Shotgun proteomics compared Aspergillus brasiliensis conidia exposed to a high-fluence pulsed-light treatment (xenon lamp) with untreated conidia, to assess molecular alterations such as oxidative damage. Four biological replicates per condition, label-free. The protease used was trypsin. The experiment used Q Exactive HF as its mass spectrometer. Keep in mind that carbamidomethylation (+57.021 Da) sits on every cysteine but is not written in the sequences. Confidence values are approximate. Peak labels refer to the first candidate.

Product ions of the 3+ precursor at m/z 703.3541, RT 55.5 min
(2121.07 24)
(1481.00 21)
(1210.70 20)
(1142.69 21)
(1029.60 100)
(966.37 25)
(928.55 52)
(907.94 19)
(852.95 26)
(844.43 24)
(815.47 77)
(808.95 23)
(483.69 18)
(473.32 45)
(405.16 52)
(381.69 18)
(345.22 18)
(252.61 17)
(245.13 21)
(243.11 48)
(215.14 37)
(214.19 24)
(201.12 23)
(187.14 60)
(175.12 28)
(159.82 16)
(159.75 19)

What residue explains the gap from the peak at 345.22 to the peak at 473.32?
The match is lysine (K): gap 128.10, residue mass 128.09.

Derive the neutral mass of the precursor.
The value is 2107.040 Da, the product of (m/z − 1.00728) and 3.

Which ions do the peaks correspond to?
175.12 = y1, 187.14 = int(TI-CO), 215.14 = int(TI), 245.13 = int(PF), 345.22 = y3, 405.16 = b3, 473.32 = y4, 808.95 = y15++, 815.47 = y7, 928.55 = y8, 966.37 = b9, 1029.60 = y9, 1142.69 = y10

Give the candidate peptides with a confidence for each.
#1 CPFSSNGDTITLLNDKGLR	99%